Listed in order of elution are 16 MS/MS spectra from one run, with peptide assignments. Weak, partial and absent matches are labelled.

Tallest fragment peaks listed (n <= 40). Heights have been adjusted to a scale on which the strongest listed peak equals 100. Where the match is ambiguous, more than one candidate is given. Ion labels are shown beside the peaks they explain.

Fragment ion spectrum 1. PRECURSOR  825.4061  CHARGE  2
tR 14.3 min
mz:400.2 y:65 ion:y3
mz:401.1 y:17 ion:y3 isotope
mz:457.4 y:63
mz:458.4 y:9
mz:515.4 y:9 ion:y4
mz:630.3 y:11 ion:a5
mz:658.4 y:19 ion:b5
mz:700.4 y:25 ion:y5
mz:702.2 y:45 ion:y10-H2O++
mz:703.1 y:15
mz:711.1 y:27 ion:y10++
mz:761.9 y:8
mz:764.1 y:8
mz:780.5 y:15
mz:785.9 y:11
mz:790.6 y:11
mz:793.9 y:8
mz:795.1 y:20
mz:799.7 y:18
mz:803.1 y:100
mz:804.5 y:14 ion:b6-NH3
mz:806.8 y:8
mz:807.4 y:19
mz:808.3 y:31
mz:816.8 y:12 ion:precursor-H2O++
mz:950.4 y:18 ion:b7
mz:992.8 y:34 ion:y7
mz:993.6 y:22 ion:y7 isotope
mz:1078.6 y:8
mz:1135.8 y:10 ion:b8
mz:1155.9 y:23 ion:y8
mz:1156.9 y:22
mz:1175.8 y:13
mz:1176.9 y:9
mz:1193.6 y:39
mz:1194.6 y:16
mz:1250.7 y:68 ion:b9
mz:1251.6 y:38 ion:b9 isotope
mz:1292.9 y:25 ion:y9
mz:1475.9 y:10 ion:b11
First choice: TQQHYYEK[Carbamidomethyl]DPKR (prob. 0.45) / TQQHYYEKDPK[Carbamidomethyl]R (prob. 0.25)
Localization is not certain.
Precursor neutral mass: 1648.798 Da

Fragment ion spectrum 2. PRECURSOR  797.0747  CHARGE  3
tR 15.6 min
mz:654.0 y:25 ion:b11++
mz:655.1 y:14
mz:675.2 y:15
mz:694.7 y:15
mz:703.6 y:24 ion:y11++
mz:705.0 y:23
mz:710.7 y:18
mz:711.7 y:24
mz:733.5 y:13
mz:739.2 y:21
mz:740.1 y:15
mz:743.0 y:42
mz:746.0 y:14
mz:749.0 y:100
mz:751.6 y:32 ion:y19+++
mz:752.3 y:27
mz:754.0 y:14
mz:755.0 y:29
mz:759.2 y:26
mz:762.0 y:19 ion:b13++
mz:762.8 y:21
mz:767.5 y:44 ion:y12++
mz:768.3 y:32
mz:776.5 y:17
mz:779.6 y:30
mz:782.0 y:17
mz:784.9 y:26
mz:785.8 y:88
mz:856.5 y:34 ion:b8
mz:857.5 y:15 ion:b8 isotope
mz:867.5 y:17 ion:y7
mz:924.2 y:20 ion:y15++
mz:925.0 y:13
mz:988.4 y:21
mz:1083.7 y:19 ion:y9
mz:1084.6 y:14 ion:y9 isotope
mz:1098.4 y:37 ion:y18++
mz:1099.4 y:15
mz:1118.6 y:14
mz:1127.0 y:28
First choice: HGGYKPTDKHK[Carbamidomethyl]TDLNHENLK (prob. 0.10) / HGGYKPTDKH[Carbamidomethyl]KTDLNHENLK (prob. 0.10) / HGGYKPTDK[Carbamidomethyl]HKTDLNHENLK (prob. 0.10)
Localization is not certain.
Precursor neutral mass: 2388.202 Da

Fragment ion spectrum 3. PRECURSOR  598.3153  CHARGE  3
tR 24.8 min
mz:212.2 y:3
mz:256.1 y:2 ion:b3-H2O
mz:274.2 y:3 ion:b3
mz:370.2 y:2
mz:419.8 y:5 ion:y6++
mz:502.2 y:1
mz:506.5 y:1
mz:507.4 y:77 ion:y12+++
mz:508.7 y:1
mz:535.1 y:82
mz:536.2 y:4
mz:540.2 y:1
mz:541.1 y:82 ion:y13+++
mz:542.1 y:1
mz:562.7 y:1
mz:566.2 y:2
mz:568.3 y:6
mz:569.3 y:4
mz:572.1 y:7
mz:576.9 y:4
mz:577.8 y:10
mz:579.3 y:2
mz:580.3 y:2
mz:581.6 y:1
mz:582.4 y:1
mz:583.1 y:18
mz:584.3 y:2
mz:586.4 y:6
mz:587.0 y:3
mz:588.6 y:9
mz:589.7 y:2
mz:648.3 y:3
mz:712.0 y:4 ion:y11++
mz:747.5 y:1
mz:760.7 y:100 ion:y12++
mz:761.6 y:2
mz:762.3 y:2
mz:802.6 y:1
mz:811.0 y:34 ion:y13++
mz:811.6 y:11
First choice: TATPQQAQEVHEK[Carbamidomethyl]LR (prob. 0.20) / TATPQQAQEVHE[Carbamidomethyl]KLR (prob. 0.10) / TATPQQAQEVH[Carbamidomethyl]EKLR (prob. 0.10)
Localization is not certain.
Precursor neutral mass: 1791.924 Da

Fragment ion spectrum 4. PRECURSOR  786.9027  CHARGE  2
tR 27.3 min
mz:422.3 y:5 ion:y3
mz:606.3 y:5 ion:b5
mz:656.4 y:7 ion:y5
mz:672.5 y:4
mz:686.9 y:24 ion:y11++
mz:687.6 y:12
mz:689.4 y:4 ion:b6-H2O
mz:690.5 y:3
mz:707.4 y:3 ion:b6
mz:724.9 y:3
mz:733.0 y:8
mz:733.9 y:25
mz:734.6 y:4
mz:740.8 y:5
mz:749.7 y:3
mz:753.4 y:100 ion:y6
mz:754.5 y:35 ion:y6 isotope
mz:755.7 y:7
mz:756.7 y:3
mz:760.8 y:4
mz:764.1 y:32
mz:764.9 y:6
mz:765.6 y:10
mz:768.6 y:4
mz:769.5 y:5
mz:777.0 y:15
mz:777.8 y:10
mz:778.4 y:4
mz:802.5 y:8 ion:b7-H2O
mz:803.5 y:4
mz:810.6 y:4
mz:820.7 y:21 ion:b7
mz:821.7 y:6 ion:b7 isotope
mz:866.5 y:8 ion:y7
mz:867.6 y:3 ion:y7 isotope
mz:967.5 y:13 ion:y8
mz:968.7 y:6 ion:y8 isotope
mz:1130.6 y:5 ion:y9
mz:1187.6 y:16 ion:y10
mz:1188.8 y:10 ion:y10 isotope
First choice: SIK[Carbamidomethyl]GYTLPPHC[Carbamidomethyl]SR (prob. 0.70)
Precursor neutral mass: 1571.791 Da

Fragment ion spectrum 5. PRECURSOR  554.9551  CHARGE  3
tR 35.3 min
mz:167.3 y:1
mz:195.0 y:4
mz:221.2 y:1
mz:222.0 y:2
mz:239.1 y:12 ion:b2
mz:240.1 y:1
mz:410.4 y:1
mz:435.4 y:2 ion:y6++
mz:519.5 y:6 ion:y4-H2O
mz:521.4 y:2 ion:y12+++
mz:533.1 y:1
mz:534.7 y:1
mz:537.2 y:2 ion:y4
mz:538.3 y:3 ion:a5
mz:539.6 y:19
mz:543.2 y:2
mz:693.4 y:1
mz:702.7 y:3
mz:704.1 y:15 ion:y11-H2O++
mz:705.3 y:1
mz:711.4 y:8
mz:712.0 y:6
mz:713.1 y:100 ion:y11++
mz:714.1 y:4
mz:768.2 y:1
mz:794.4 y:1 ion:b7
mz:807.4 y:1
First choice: THPETLDK[Carbamidomethyl]FDKFK (prob. 0.25) / THPETLDKFDK[Carbamidomethyl]FK (prob. 0.10)
Localization is not certain.
Precursor neutral mass: 1661.843 Da

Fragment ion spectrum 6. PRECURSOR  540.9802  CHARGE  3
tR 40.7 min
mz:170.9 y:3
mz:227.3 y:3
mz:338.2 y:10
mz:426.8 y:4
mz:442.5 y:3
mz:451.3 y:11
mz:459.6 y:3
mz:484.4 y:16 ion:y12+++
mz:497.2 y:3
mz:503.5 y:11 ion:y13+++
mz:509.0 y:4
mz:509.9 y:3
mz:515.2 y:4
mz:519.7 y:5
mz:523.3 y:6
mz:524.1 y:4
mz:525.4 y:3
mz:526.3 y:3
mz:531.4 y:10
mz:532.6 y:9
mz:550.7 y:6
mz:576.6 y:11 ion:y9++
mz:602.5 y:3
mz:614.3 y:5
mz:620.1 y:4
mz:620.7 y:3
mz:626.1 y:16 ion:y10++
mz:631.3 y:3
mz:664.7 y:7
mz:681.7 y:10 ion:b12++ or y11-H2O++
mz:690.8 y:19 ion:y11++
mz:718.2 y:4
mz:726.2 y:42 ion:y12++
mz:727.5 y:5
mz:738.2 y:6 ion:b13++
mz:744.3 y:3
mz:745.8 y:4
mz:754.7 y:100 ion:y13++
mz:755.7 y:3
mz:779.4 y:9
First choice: IGAEVYHH[Carbamidomethyl]LKGVIK (prob. 0.30) / IGAEVYH[Carbamidomethyl]HLKGVIK (prob. 0.30) / IGAEVYHHLK[Carbamidomethyl]GVIK (prob. 0.15)
Localization is not certain.
Precursor neutral mass: 1619.919 Da

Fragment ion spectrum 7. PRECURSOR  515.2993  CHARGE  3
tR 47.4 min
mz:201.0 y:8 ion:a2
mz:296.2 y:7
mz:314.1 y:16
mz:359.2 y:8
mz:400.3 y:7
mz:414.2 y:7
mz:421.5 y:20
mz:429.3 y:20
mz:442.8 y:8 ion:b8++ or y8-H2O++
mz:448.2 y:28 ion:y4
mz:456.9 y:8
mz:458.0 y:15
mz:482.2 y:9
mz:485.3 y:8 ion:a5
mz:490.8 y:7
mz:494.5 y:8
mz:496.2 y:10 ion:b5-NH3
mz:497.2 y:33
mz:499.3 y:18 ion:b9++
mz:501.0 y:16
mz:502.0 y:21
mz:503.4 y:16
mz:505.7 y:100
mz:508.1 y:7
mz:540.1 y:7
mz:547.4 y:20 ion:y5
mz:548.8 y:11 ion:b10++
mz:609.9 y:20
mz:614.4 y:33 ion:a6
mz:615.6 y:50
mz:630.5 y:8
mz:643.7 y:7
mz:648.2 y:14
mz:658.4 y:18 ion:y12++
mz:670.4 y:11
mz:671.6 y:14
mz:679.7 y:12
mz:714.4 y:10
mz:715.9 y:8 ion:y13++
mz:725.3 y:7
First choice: LDGVKEK[Carbamyl]ALVSSVR (prob. 0.20) / LDGVK[Carbamyl]EKALVSSVR (prob. 0.15)
Localization is not certain.
Precursor neutral mass: 1542.876 Da

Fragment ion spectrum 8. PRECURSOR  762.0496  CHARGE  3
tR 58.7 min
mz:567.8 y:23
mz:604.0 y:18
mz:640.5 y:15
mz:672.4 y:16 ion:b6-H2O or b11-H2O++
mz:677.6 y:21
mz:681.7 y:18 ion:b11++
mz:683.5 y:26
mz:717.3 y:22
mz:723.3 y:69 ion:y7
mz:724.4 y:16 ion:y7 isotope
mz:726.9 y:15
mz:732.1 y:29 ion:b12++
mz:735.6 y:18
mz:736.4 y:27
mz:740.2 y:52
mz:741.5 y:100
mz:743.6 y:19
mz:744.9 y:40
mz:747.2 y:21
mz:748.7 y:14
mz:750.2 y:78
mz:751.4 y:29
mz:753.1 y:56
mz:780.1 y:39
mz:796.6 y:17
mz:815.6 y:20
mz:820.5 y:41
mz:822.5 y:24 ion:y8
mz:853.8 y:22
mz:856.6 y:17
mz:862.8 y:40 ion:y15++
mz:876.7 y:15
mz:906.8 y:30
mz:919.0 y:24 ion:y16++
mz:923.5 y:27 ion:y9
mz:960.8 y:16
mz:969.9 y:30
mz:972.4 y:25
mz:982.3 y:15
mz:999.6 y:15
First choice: FAQTLEK[Carbamidomethyl]VC[Carbamidomethyl]VQTVESGAMTK (prob. 0.20) / FAQTLE[Carbamidomethyl]KVC[Carbamidomethyl]VQTVESGAMTK (prob. 0.10)
Localization is not certain.
Precursor neutral mass: 2283.127 Da

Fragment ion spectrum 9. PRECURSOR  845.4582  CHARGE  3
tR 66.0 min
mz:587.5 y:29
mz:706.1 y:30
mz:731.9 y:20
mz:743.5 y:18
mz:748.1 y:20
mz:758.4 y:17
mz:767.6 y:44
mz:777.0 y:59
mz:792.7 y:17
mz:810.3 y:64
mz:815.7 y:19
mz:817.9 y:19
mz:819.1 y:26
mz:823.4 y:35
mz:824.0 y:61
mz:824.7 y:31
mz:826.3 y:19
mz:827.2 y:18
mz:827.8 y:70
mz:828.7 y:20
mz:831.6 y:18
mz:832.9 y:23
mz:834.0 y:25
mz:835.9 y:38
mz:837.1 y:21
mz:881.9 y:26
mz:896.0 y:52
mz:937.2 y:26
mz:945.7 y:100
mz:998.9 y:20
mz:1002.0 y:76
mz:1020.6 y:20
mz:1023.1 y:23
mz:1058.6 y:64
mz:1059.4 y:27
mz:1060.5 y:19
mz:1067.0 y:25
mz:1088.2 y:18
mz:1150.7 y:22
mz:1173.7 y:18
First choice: no peptide assigned
Precursor neutral mass: 2533.353 Da

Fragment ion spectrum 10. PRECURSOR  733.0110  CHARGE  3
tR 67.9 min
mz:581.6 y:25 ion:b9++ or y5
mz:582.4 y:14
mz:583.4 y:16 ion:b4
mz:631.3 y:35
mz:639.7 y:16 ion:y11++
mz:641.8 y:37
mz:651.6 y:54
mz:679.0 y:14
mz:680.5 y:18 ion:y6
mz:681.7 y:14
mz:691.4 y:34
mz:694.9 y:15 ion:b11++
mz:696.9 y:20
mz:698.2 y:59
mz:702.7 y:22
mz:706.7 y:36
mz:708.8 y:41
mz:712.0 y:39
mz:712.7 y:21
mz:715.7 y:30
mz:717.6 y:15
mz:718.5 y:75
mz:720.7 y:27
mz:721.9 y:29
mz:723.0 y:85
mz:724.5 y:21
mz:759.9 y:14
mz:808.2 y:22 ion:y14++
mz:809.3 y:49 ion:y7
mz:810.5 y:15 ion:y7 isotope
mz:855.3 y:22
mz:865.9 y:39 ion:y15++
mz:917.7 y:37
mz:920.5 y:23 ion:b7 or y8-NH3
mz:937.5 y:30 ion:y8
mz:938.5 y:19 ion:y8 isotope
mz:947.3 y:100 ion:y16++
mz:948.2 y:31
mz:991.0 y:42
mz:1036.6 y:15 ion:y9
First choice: [Carbamidomethyl]-C[Carbamidomethyl]SYDEHAKLVQEVTDFAK (prob. 0.70)
Precursor neutral mass: 2196.011 Da

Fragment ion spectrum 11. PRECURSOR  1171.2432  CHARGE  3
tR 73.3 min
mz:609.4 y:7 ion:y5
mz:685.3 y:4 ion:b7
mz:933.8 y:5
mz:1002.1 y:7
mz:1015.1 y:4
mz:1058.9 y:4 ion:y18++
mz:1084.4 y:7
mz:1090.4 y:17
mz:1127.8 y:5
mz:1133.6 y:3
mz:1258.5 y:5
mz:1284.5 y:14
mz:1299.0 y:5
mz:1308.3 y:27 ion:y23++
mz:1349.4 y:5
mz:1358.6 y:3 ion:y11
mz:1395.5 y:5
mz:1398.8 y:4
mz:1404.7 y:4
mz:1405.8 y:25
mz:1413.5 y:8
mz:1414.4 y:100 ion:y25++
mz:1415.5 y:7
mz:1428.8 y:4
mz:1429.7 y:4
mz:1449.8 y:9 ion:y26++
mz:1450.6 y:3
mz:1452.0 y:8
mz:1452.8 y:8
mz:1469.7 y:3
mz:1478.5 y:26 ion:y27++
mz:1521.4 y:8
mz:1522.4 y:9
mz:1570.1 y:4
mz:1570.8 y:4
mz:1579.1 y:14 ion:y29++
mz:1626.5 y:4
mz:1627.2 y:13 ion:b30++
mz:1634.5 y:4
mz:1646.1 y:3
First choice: LLQDSGAPDGTLNIIHGQHDAVN[Deamidated]FIC[Carbamidomethyl]DHPDIK (prob. 0.45) / LLQDSGAPDGTLNIIHGQ[Deamidated]HDAVNFIC[Carbamidomethyl]DHPDIK (prob. 0.20) / LLQDSGAPDGTLN[Deamidated]IIHGQHDAVNFIC[Carbamidomethyl]DHPDIK (prob. 0.10) / LLQDSGAPDGTLNIIHGQHDAVNFIC[Carbamidomethyl]DHPDIK via the M+1 peak (prob. 0.05)
Precursor neutral mass: 3510.708 Da

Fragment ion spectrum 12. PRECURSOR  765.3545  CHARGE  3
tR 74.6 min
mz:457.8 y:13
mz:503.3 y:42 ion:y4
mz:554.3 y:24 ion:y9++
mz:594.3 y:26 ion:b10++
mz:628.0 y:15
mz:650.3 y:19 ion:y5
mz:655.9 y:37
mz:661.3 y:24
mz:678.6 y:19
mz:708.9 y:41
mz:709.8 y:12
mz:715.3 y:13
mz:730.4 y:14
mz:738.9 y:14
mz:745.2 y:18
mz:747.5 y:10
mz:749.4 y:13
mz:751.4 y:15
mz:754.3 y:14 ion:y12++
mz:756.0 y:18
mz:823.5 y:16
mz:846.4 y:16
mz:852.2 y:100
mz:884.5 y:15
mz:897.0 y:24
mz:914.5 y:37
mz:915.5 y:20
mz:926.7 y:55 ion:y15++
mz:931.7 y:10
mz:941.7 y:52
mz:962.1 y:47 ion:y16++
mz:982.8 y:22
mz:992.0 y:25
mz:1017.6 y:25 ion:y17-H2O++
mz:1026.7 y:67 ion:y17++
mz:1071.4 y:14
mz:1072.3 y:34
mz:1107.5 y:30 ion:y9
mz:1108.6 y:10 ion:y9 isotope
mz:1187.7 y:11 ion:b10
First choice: GK[Carbamidomethyl]EAPFTHFDPSC[Carbamidomethyl]LFPAC[Carbamidomethyl]R (prob. 0.20) / [Carbamidomethyl]-GKEAPFTHFDPSC[Carbamidomethyl]LFPAC[Carbamidomethyl]R (prob. 0.20)
Localization is not certain.
Precursor neutral mass: 2293.042 Da

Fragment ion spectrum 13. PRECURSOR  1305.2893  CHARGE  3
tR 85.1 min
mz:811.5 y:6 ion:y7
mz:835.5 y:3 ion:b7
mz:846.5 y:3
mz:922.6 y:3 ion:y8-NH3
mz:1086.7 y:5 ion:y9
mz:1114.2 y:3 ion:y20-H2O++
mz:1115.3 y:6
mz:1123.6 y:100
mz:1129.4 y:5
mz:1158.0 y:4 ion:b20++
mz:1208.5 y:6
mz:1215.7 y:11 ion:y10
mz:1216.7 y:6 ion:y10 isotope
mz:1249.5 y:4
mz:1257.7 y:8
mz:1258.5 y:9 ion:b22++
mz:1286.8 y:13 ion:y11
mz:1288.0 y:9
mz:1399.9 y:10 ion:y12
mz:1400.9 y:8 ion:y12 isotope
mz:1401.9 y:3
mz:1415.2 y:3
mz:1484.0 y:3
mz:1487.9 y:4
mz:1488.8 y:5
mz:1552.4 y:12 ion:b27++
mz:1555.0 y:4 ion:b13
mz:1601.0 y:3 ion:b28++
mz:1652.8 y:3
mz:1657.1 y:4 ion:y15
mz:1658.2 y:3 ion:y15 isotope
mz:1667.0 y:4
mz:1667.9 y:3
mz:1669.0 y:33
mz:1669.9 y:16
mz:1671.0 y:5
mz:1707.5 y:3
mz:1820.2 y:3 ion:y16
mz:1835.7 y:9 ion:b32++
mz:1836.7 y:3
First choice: KYEATLEKC[Carbamidomethyl]C[Carbamidomethyl]AEAN[Deamidated]PPAC[Carbamidomethyl]YGTVLAEFQPLVEEPK (prob. 0.55) / KYEATLEKC[Carbamidomethyl]C[Carbamidomethyl]AEANPPAC[Carbamidomethyl]YGTVLAEFQPLVEEPK via the M+1 peak (prob. 0.40)
From protein: Albumin (Alb, P07724) | Precursor neutral mass: 3912.846 Da

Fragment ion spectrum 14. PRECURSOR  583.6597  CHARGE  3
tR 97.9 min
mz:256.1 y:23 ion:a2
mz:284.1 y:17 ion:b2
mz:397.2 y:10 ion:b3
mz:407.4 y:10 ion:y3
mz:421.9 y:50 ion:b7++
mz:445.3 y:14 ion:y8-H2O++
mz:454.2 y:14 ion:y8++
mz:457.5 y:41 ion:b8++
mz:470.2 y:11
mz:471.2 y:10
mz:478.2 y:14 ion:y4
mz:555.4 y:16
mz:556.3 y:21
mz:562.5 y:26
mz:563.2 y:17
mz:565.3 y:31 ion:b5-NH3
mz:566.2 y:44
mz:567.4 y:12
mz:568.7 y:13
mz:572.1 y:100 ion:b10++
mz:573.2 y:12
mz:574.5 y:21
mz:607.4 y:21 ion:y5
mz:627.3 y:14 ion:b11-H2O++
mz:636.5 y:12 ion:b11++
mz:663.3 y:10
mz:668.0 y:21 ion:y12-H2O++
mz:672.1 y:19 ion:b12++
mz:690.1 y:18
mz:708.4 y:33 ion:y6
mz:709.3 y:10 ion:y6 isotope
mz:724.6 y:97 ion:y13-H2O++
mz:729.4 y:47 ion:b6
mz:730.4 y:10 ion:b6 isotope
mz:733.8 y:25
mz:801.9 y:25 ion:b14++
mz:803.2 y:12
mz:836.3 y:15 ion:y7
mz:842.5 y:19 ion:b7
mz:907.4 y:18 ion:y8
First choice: [Carbamidomethyl]-ILLANFLAQTEALM[Oxidation]K (prob. 0.55)
Precursor neutral mass: 1747.957 Da

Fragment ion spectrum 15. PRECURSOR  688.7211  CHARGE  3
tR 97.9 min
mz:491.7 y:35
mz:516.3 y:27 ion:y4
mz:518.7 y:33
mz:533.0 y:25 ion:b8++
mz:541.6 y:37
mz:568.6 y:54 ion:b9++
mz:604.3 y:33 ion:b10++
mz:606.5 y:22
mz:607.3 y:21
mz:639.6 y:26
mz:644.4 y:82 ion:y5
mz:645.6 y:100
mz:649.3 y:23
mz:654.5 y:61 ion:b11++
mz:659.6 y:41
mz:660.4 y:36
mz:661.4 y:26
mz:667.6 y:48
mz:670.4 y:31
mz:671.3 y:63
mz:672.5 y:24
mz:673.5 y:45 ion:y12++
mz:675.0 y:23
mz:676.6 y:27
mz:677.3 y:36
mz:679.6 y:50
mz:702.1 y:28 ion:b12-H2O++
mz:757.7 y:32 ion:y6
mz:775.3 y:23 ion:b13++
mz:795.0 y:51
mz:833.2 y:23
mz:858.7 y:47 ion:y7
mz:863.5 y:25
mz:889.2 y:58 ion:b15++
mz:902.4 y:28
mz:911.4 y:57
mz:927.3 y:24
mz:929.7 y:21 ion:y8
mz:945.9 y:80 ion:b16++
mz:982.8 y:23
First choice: [Carbamidomethyl]-LKQEYFVVAATLQDIIR (prob. 0.60) / LK[Carbamidomethyl]QEYFVVAATLQDIIR (prob. 0.10)
Localization is not certain.
Precursor neutral mass: 2063.141 Da

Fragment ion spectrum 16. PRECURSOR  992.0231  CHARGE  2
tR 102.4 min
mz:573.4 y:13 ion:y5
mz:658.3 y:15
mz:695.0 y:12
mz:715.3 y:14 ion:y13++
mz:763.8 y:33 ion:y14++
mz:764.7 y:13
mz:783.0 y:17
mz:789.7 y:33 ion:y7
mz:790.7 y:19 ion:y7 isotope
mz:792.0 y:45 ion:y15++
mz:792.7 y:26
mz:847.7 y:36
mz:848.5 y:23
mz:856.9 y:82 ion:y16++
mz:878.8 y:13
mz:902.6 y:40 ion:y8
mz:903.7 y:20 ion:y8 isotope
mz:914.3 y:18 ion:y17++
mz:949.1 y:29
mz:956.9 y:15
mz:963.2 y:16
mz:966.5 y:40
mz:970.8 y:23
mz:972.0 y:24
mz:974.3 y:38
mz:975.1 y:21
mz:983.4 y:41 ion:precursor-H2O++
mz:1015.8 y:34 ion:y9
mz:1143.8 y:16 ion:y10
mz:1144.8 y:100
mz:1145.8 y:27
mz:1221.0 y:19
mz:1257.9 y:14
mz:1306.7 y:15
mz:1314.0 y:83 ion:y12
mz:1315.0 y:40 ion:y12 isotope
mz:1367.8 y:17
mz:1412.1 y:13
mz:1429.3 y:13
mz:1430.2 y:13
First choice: GVDEGPN[Deamidated]GLKLISEVIGER (prob. 0.90)
Monoisotopic mass: 1982.0320 Da | From protein: Glycerol-3-phosphate dehydrogenase [NAD(+)], cytoplasmic (Gpd1, P13707) | Precursor neutral mass: 1982.032 Da

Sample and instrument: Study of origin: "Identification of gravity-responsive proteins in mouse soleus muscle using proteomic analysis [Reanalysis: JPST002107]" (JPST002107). Species of origin: Mus musculus. Digestion: trypsin. These are CID spectra acquired on LTQ Orbitrap Elite. Fragment tolerance: 0.5 m/z.